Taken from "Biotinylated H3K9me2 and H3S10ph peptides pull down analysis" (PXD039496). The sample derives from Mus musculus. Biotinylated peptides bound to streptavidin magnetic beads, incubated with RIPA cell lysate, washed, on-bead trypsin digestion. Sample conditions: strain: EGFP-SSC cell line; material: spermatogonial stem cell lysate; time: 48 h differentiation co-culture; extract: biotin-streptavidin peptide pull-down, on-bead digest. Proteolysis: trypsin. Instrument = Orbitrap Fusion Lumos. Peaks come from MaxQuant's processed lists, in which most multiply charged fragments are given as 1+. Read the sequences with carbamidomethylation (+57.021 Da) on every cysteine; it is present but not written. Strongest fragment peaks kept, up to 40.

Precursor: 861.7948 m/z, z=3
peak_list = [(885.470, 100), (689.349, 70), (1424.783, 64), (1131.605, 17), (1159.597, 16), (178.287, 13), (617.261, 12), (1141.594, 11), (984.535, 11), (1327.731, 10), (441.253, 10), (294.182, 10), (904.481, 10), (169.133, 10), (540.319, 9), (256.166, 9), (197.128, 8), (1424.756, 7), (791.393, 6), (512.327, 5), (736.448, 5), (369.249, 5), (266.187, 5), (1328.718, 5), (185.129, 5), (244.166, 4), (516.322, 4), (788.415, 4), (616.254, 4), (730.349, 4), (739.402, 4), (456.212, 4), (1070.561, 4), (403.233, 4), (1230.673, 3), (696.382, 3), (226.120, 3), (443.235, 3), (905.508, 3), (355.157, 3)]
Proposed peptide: LAALFSTAEPSAPPVFVPVPQETSK
Assignment confidence: 99%
Order not shown by the fragments: L1-A2, S6-E9, P10-A12, P20-K25
Peak labels: 169.13 -> int(PV-CO) | 185.13 -> b2 | 197.13 -> int(PV) | 226.12 -> int(PQ) | 256.17 -> b3 | 294.18 -> int(PPV) | 369.25 -> b4 | 403.23 -> int(AALF) | 441.25 -> int(PPVF) | 443.24 -> y8++ | 456.21 -> int(PQET) | 516.32 -> b5 | 540.32 -> int(PPVFV) | 689.35 -> y6 | 739.40 -> y14-H2O++ | 788.42 -> y7 | 885.47 -> y8 | 904.48 -> b9 | 984.54 -> y9 | 1070.56 -> b11-H2O | 1131.61 -> y10 | 1141.59 -> b12-H2O | 1159.60 -> b12 | 1230.67 -> y11 | 1327.73 -> y12 | 1424.78 -> y13